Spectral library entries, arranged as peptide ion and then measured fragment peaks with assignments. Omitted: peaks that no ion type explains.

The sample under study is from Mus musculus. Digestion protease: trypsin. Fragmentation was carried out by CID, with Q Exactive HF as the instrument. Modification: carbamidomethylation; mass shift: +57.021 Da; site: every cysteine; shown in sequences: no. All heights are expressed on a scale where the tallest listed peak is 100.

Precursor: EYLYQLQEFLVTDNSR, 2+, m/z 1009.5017
• 388.187 — 10 <b3-H2O+>
• 406.197 — 3 <b3+>
• 491.222 — 7 <y4+>
• 551.253 — 7 <b4-H2O+>
• 568.273 — 5 <internal-YLYQ>
• 592.267 — 42 <y5+>
• 669.321 — 4 <a5+>
• 679.314 — 3 <b5-H2O+>
• 691.339 — 28 <y6+>
• 697.322 — 16 <b5+>
• 804.418 — 14 <y7+>
• 806.909 — 6 <y13++>
• 810.402 — 14 <b6+>
• 951.490 — 18 <y8+>
• 1000.494 — 6 <prec-H2O++>
• 1000.982 — 7 <prec-NH3++>
• 1080.533 — 11 <y9+>
• 1208.607 — 7 <y10+>
• 1321.694 — 7 <y11+>
• 2017.989 — 100 <prec+>
Conf.: 99%

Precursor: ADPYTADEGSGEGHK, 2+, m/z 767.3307
• 261.125 — 4 <internal-PY>
• 341.190 — 7 <y3+>
• 362.171 — 5 <internal-PYT>
• 419.193 — 5 <a4+>
• 447.181 — 2 <b4+>
• 470.238 — 4 <y4+>
• 544.243 — 4 <y11++>
• 548.239 — 22 <b5+>
• 601.263 — 2 <b6-H2O+>
• 614.294 — 2 <y6+>
• 619.272 — 2 <b6+>
• 625.764 — 3 <y12++>
• 665.291 — 6 <y13-H2O++>
• 665.798 — 7 <y13-H2O++ isotope>
• 671.308 — 18 <y7+>
• 758.315 — 2 <prec-H2O++>
• 800.358 — 3 <y8+>
• 845.330 — 2 <b8-H2O+>
• 897.380 — 3 <y9-H2O+>
• 915.388 — 15 <y9+>
• 986.417 — 24 <y10+>
• 1087.458 — 14 <y11+>
• 1250.528 — 6 <y12+>
• 1347.582 — 100 <y13+>
• 1462.615 — 8 <y14+>
• 1533.647 — 51 <prec+>
Conf.: 99%

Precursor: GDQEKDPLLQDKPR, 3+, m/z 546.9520
• 489.605 — 10 <y12+++>
• 515.294 — 24 <y4+>
• 527.944 — 9 <y13+++>
• 541.285 — 7 <prec-NH3+++>
• 626.320 — 16 <y5-NH3+>
• 643.355 — 65 <y5+>
• 645.285 — 9 <a6+>
• 655.264 — 9 <b6-H2O+>
• 656.243 — 8 <b6-NH3+>
• 660.868 — 12 <y11-H2O++>
• 669.871 — 14 <y11++>
• 673.277 — 43 <b6+>
• 739.413 — 9 <y6-NH3+>
• 756.440 — 33 <y6+>
• 770.336 — 28 <b7+>
• 883.410 — 29 <b8+>
• 966.581 — 29 <y8+>
• 1081.617 — 8 <y9+>
• 1638.853 — 100 <prec+>
Conf.: 99%